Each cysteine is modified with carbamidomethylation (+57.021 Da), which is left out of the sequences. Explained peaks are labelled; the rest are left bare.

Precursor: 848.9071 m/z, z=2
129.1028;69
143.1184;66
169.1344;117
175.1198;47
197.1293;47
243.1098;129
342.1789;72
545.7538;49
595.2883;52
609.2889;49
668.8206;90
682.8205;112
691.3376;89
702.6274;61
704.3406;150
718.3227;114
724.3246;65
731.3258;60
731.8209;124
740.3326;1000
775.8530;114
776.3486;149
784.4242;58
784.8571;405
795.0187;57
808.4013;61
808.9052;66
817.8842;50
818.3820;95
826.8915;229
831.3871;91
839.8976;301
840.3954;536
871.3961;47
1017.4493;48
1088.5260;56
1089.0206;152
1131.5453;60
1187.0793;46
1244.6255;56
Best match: unassigned

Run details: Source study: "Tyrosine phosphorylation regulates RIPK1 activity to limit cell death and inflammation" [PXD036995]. Material from Homo sapiens was analysed. Sample conditions: strain: HEK293T; material: cells; genotype: overexpression of Flag-tagged human RIPK1; treatment: anti-Flag pull-down of Flag-RIPK1; extract: anti-Flag immunoprecipitate, in-gel tryptic digest. Peptides were generated by digestion with trypsin. Recorded with HCD fragmentation (instrument: Orbitrap Fusion).